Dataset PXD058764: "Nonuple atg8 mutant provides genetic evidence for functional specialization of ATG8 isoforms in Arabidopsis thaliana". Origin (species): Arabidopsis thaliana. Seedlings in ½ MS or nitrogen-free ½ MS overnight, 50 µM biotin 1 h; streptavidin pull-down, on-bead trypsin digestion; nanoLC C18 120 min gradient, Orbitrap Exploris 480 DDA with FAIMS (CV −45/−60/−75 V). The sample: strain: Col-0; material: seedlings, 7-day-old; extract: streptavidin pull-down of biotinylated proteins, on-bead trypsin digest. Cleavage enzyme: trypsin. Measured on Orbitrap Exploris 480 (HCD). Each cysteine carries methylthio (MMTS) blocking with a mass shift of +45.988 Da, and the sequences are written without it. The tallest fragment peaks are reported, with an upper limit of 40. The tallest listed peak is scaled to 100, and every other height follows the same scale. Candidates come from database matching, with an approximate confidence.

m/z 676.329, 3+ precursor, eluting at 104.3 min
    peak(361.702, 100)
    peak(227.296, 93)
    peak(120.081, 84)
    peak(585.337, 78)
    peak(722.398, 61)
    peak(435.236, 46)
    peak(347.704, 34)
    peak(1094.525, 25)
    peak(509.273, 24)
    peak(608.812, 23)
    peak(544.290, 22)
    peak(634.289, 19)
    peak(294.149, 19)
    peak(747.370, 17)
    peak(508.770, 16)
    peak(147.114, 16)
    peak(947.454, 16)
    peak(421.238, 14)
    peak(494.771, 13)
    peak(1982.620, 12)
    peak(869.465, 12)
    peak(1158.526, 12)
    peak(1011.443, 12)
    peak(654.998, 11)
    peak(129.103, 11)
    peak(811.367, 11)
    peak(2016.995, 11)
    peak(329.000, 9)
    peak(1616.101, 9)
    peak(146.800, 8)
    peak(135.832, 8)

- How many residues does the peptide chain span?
  Peptide length = 17 residues.

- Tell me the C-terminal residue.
  Lysine [K].

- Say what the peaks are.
  147.114 → y1
294.149 → y2
811.367 → y7
1011.443 → y9
1158.526 → y10
585.337 → b5
722.398 → b6
361.702 → b6++
869.465 → b7
435.236 → b7++
508.770 → b8++
544.290 → b9++
608.812 → b10++
129.103 → y1-H2O
634.289 → y6-CH4SO
747.370 → y7-CH4SO
947.454 → y9-CH4SO
1094.525 → y10-CH4SO
654.998 → precursor-CH4SO+++
120.081 → immonium F

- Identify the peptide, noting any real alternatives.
  RSLLDHFFAELGTMDM[+15.9949]K
Match confidence: 0.95

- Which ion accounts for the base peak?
  The peak at m/z 361.702 is assigned to b6++, which represents the first 6 residues (RSLLDH), charge 2+.